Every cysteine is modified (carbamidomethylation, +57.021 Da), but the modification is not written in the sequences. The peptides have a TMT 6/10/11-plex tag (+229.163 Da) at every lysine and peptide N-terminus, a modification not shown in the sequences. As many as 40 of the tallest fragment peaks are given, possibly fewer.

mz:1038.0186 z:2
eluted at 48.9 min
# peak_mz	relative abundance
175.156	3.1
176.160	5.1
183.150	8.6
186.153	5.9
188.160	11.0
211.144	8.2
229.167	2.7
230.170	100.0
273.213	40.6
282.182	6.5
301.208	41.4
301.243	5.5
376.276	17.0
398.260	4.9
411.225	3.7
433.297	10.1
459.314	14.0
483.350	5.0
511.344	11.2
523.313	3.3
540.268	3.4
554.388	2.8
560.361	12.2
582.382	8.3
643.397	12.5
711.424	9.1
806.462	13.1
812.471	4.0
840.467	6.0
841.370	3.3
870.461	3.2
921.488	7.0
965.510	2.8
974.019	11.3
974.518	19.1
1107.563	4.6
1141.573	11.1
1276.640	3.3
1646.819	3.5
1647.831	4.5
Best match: APLAEEWDYM[Oxidation]TM[Oxidation]K [high]
Modifications: oxidation on M10 and oxidation on M12; Calculated monoisotopic mass: 2074.0157 Da; Error: +3.3 ppm; Matched intensity: 68%; Backbone bonds with an ion: 9 of 12; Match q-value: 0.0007; From protein: Amine oxidase [flavin-containing] B (Maob, Q8BW75); Neutral mass: 2074.023 Da
Ion assignments: cleaved tag 230.17, a1 273.21, int(PLA) 282.18, b1 301.21, y1 376.28, b2 398.26, int(PLAE) 411.23, y2-CH4SO 459.31, a3 483.35, b3 511.34, y2 523.31, int(PLAEE) 540.27, a4 554.39, y3-CH4SO 560.36, b4 582.38, b5 711.42, a6 812.47, b6 840.47, y5-CH4SO 870.46, b8 1141.57

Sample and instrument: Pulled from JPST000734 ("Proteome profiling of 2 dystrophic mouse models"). Derived from Mus musculus. The protease here was trypsin. Fragmentation was carried out by HCD, with Q Exactive as the instrument.